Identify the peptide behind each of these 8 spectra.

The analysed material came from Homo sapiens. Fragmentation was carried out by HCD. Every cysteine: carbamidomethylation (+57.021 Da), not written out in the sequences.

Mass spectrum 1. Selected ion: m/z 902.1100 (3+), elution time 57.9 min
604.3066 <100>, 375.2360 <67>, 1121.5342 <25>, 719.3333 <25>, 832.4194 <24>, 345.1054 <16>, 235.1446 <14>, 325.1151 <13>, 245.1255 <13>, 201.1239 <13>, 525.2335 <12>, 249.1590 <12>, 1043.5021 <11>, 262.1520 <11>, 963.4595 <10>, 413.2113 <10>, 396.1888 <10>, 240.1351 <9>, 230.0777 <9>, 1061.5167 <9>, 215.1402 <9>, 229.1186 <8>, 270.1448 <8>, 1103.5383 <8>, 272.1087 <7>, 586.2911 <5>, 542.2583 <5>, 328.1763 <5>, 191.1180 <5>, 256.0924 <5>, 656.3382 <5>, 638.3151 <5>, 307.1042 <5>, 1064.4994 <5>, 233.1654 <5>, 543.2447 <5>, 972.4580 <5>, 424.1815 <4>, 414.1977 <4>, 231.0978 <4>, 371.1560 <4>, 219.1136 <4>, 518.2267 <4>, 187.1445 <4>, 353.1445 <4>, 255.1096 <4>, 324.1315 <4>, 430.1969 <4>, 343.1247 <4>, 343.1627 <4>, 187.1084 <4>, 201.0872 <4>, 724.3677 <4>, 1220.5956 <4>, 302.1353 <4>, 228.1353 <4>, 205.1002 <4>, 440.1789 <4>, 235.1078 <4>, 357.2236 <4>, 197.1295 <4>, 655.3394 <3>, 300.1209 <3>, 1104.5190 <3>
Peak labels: 262.1520 is y2; 375.2360 is y3; 604.3066 is y6; 719.3333 is y7; 832.4194 is y8; 963.4595 is y9; 1064.4994 is y10; 1121.5342 is y11; 1220.5956 is y12; 1061.5167 is b11; 357.2236 is y3-18; 586.2911 is y6-18; 255.1096 is b3-18; 256.0924 is b3-17; 343.1247 is b4-17; 542.2583 is b6-18; 543.2447 is b6-17; 655.3394 is b7-18; 972.4580 is b10-18; 1043.5021 is b11-18; 245.1255 is a3; 187.1084 is internal SV; 187.1445 is internal TL-28; 191.1180 is internal AF-28; 197.1295 is internal TL-18; 201.0872 is internal EA; 201.1239 is internal VT; 215.1402 is internal TL; 219.1136 is internal AF; 229.1186 is internal LD; 230.0777 is internal DGG; 231.0978 is internal TE; 302.1353 is internal TEA; 343.1627 is internal LDGG; 345.1054 is internal DGGD
Hits:
* QGSSVTLSTEAFLYVGTMLDGGDLSR	fairly high
Formula: C116H186N30O42S
Error: +0.7 ppm

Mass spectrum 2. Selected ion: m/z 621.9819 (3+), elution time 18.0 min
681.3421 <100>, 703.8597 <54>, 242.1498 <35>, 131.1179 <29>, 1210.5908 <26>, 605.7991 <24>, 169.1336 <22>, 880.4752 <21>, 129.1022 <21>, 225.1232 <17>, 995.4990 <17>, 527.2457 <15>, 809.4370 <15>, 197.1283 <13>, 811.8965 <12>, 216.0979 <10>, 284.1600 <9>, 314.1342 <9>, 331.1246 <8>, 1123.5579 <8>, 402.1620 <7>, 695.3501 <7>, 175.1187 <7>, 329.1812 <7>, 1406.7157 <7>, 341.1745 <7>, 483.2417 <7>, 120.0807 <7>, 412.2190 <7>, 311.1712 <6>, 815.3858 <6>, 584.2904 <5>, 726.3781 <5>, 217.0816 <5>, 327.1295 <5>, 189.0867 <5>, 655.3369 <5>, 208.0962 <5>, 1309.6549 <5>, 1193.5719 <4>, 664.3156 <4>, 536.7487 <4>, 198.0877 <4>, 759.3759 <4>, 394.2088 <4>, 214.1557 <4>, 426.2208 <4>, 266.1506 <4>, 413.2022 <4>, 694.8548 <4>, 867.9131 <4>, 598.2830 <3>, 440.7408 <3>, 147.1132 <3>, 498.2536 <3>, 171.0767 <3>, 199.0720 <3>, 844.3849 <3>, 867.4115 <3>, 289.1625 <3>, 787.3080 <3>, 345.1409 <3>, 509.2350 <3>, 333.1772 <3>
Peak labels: 175.1187 is y1; 289.1625 is y2; 426.2208 is y3; 483.2417 is y4; 584.2904 is y5; 681.3421 is y6; 341.1745 is y6^2+; 809.4370 is y7; 880.4752 is y8; 440.7408 is y8^2+; 995.4990 is y9; 498.2536 is y9^2+; 1123.5579 is y10; 1210.5908 is y11; 605.7991 is y11^2+; 1309.6549 is y12; 655.3369 is y12^2+; 1406.7157 is y13; 703.8597 is y13^2+; 811.8965 is y15^2+; 242.1498 is b2; 329.1812 is b3; 664.3156 is y6-17; 1193.5719 is y11-17; 694.8548 is y13-18^2+; 695.3501 is y13-17^2+; 759.3759 is y14-18^2+; 867.4115 is y16-17^2+; 225.1232 is b2-17; 311.1712 is b3-18; 214.1557 is a2; 169.1336 is internal PV-28; 189.0867 is internal SE-28; 197.1283 is internal PV; 198.0877 is internal QS-18; 199.0720 is internal SE-18; 216.0979 is internal QS; 217.0816 is internal SE; 266.1506 is internal PVS-18; 284.1600 is internal PVS; 314.1342 is internal SEP; 327.1295 is internal QSE-18; 331.1246 is internal SQD; 345.1409 is internal QSE; 402.1620 is internal SQDA; 412.2190 is internal PVSQ; 413.2022 is internal SEPV; 527.2457 is internal PVSQD; 598.2830 is internal PVSQDA; 867.9131 is y16-17^2+ 13C
Hits:
* IQSEPVSQDAKPTGHNR	high
Formula: C77H126N26O28
Error: +0.2 ppm

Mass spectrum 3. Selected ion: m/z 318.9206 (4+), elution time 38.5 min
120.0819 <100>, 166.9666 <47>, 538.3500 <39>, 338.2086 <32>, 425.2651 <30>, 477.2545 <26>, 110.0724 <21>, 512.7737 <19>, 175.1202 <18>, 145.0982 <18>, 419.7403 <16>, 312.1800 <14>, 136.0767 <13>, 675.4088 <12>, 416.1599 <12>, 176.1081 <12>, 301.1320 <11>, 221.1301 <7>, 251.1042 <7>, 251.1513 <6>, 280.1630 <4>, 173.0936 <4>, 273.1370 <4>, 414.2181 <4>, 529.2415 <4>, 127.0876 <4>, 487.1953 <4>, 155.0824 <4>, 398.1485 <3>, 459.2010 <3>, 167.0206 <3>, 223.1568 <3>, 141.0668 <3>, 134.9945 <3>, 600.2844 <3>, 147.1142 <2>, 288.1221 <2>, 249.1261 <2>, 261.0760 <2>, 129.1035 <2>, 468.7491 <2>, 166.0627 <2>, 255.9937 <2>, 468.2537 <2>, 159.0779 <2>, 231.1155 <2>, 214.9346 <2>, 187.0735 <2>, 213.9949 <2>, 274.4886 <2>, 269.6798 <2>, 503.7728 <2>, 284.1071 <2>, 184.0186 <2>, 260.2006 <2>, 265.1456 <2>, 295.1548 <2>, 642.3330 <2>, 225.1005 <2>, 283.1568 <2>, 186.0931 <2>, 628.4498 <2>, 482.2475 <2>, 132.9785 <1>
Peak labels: 175.1202 is y1; 312.1800 is y2; 425.2651 is y3; 538.3500 is y4; 269.6798 is y4^2+; 675.4088 is y5; 338.2086 is y5^2+; 419.7403 is y6^2+; 280.1630 is y6^3+; 477.2545 is y7^2+; 512.7737 is y8^2+; 249.1261 is b2; 295.1548 is y2-17; 468.2537 is y7-18^2+; 503.7728 is y8-18^2+; 231.1155 is b2-18; 221.1301 is a2; 145.0982 is internal TA-28; 155.0824 is internal TA-18; 159.0779 is internal AD-28; 173.0936 is internal TA; 187.0735 is internal AD; 223.1568 is internal HL-28; 251.1513 is internal HL; 273.1370 is internal YH-28; 288.1221 is internal TAD; 301.1320 is internal YH; 414.2181 is internal YHL; 416.1599 is internal DYH; 487.1953 is internal ADYH; 529.2415 is internal DYHL; 110.0724 is H immonium; 120.0819 is F immonium; 136.0767 is Y immonium
Hits:
* FTADYHLLHR	high
Formula: C59H85N17O15
Error: +9.6 ppm

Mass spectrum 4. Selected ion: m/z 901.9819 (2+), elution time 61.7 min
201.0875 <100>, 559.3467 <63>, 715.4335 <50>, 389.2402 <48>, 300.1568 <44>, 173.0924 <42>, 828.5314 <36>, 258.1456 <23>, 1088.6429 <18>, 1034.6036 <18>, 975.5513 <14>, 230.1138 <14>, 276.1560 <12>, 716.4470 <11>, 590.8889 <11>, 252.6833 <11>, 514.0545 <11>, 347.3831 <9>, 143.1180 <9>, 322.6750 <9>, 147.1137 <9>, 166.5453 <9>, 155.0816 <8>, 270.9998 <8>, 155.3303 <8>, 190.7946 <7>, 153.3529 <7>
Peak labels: 147.1137 is y1; 276.1560 is y2; 389.2402 is y3; 559.3467 is y5; 715.4335 is y7; 975.5513 is y9; 1088.6429 is y10; 201.0875 is b2; 300.1568 is b3; 258.1456 is y2-18; 173.0924 is a2; 230.1138 is internal TQ
Hits:
* AEVADTQLM[Oxidation]LGVGLIEK	high
Formula: C78H135N19O27S
Error: -0.2 ppm

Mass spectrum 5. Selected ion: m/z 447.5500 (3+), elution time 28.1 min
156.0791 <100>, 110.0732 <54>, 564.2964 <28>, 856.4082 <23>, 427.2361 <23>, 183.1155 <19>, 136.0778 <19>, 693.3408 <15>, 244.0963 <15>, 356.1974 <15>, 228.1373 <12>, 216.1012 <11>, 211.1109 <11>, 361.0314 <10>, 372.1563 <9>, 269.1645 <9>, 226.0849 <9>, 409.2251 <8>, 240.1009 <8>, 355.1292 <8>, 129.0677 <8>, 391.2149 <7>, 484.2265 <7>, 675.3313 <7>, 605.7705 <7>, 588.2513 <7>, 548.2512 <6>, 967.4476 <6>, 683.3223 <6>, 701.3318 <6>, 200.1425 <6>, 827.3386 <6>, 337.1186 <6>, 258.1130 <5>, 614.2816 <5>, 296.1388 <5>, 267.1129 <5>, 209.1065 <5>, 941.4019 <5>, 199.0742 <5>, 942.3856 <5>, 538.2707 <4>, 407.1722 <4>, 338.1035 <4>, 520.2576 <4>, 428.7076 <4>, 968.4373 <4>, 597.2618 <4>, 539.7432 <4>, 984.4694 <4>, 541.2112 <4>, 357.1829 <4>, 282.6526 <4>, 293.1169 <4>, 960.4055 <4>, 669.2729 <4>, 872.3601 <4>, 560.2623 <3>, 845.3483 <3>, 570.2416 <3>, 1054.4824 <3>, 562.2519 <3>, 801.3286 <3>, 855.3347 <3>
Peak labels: 156.0791 is y1; 269.1645 is y2; 356.1974 is y3; 427.2361 is y4; 564.2964 is y5; 282.6526 is y5^2+; 693.3408 is y6; 856.4082 is y7; 428.7076 is y7^2+; 984.4694 is y8; 614.2816 is y10^2+; 228.1373 is b2; 357.1829 is b3; 409.2251 is y4-18; 675.3313 is y6-18; 548.2512 is y9-18^2+; 605.7705 is y10-17^2+; 211.1109 is b2-17; 967.4476 is b8-18; 484.2265 is b8-18^2+; 1054.4824 is b9-18; 200.1425 is a2; 209.1065 is internal HA; 216.1012 is internal NE-28; 226.0849 is internal NE-18; 240.1009 is internal EQ-18; 244.0963 is internal NE; 258.1130 is internal EQ; 267.1129 is internal EH; 293.1169 is internal YE; 296.1388 is internal HAS; 372.1563 is internal NEQ; 110.0732 is H immonium; 136.0778 is Y immonium
Hits:
* LNEQYEHASIH	high
Formula: C58H85N17O20
Error: +9.3 ppm

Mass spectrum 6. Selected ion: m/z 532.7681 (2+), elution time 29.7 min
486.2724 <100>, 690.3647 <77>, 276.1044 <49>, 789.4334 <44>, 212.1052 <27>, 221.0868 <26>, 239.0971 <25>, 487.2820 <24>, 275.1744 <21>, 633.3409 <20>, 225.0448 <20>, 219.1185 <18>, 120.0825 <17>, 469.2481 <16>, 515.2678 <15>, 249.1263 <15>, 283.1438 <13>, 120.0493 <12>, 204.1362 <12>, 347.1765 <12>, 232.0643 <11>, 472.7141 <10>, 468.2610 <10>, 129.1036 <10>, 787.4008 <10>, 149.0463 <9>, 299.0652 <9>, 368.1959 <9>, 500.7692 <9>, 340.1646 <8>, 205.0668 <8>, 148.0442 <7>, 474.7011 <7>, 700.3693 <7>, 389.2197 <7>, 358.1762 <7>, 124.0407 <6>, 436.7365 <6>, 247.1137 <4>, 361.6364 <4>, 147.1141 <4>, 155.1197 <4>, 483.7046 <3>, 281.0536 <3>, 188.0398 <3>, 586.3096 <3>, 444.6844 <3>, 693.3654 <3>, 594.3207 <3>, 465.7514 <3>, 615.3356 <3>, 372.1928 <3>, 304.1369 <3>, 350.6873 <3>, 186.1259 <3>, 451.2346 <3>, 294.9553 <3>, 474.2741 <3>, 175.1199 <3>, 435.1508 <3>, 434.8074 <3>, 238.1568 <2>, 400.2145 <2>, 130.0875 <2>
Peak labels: 147.1141 is y1; 204.1362 is y2; 275.1744 is y3; 389.2197 is y4; 486.2724 is y5; 633.3409 is y6; 690.3647 is y7; 789.4334 is y8; 276.1044 is b3; 129.1036 is y1-18; 130.0875 is y1-17; 186.1259 is y2-18; 372.1928 is y4-17; 469.2481 is y5-17; 212.1052 is b3-64; 368.1959 is b5-64; 515.2678 is b6-64; 500.7692 is prec-64^2+; 205.0668 is internal GM[Oxidation]; 219.1185 is internal M[Oxidation]V-28; 247.1137 is internal M[Oxidation]V; 283.1438 is internal PNA; 304.1369 is internal GM[Oxidation]V; 340.1646 is internal PNAG; 120.0825 is F immonium
Hits:
* AGM[Oxidation]VGFPNAGK	high
Formula: C46H73N13O14S
Error: +9.0 ppm

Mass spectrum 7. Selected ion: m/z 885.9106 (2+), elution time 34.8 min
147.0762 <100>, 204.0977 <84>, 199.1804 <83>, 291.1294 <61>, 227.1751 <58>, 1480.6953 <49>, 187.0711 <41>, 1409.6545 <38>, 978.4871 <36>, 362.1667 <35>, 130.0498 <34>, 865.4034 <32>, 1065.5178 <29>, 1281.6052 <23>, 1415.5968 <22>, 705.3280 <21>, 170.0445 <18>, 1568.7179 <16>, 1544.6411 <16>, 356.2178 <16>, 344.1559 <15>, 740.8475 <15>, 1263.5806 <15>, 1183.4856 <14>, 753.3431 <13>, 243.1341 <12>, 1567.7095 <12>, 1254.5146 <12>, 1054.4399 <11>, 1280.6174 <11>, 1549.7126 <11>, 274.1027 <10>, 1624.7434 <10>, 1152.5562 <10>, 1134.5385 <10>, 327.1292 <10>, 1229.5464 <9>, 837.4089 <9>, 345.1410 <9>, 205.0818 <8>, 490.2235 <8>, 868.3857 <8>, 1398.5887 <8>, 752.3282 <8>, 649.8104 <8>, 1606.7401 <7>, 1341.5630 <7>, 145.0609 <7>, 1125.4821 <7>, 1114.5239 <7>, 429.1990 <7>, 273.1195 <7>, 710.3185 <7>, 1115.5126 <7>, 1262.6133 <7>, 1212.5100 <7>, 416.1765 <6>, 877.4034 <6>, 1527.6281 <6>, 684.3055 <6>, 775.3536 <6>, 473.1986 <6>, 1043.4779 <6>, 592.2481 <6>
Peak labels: 147.0762 is y1; 204.0977 is y2; 291.1294 is y3; 362.1667 is y4; 490.2235 is y5; 1043.4779 is y10; 1114.5239 is y11; 1229.5464 is y12; 1415.5968 is y14; 1544.6411 is y15; 227.1751 is b2; 356.2178 is b3; 865.4034 is b8; 978.4871 is b9; 1065.5178 is b10; 1152.5562 is b11; 1281.6052 is b12; 1409.6545 is b13; 705.3280 is b13^2+; 1480.6953 is b14; 740.8475 is b14^2+; 1567.7095 is b15; 1624.7434 is b16; 130.0498 is y1-17; 187.0711 is y2-17; 273.1195 is y3-18; 274.1027 is y3-17; 344.1559 is y4-18; 345.1410 is y4-17; 473.1986 is y5-17; 1212.5100 is y12-17; 1341.5630 is y13-17; 1398.5887 is y14-17; 1527.6281 is y15-17; 1134.5385 is b11-18; 1263.5806 is b12-18; 1549.7126 is b15-18; 775.3536 is b15-18^2+; 1606.7401 is b16-18; 199.1804 is a2; 837.4089 is a8; 877.4034 is prec-17^2+; 145.0609 is internal SG; 243.1341 is internal LE; 416.1765 is internal SQ[Deamidated]QA; 429.1990 is internal LEGE; 1568.7179 is b15 13C
Hits:
* LLEGEDAHLSSQ[Deamidated]QASGQ	fairly high
Formula: C72H115N21O31
Error: -0.1 ppm

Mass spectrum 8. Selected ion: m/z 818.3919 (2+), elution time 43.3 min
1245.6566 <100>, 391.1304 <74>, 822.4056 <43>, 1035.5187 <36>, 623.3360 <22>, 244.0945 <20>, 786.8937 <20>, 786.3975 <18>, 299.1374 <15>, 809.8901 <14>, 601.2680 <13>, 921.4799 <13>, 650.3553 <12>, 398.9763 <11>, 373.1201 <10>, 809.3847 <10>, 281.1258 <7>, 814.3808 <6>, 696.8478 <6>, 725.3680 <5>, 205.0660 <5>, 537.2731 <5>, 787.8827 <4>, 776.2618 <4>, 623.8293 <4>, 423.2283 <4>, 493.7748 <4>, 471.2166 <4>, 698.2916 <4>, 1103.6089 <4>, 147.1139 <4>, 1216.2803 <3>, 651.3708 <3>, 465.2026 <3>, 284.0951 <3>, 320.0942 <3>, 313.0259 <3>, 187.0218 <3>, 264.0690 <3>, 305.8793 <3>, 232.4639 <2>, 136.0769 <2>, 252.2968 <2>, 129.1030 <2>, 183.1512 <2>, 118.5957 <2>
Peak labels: 147.1139 is y1; 423.2283 is y3; 650.3553 is y6; 822.4056 is y8; 921.4799 is y9; 1035.5187 is y10; 1245.6566 is y12; 623.3360 is y12^2+; 696.8478 is y13^2+; 725.3680 is y14^2+; 244.0945 is b3; 391.1304 is b4; 601.2680 is b6; 814.3808 is b8; 129.1030 is y1-18; 373.1201 is b4-18; 537.2731 is b6-64; 698.2916 is b7-17; 786.3975 is prec-64^2+; 809.3847 is prec-18^2+; 809.8901 is prec-17^2+; 205.0660 is internal GM[Oxidation]; 320.0942 is internal DGM[Oxidation]; 786.8937 is prec-64^2+ 13C
Hits:
* ADGM[Oxidation]PINVGDGGLFEK	high
Formula: C70H110N18O25S
Error: +5.0 ppm